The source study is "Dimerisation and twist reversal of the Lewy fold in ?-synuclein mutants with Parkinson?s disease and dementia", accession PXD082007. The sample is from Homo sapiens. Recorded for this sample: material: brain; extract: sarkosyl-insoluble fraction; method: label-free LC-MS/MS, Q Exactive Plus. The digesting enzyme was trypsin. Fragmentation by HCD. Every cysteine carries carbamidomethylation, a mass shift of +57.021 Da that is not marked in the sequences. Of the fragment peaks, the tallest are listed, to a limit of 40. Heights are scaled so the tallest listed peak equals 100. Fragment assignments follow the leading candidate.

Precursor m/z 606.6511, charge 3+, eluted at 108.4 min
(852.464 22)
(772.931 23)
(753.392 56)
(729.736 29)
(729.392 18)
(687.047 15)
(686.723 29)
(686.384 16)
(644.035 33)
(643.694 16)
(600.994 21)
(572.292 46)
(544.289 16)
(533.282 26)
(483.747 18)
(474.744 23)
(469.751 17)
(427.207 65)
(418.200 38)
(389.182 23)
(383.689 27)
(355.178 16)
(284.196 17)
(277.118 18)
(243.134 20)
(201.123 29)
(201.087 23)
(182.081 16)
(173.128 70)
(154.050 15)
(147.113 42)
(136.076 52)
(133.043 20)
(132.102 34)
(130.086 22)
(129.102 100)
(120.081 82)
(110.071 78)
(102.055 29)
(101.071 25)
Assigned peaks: 101.071 (Q immonium), 110.071 (H immonium), 120.081 (F immonium), 129.102 (y1-H2O), 130.086 (y1-NH3), 136.076 (Y immonium), 147.113 (y1), 173.128 (internal-SI-CO), 201.123 (internal-SI), 355.178 (b6^2), 383.689 (b7^2), 389.182 (internal-PYQ), 418.200 (b8-H2O^2), 427.207 (b8^2), 474.744 (b9-H2O^2), 483.747 (b9^2), 533.282 (b10^2), 572.292 (b5), 753.392 (y6), 852.464 (y7)
Sequence: RWGTAHGSIVPYQAFK
Confidence: 90%
Chemical formula: C85H124N24O21
Calculated mass: 1816.9373 Da
Precursor error: -3.2 ppm
Share of listed intensity explained: 67%
Source protein: Succinyl-CoA:glutarate CoA-transferase (SUGCT, Q9HAC7)
Taxon: Homo sapiens
Measured neutral mass: 1816.931 Da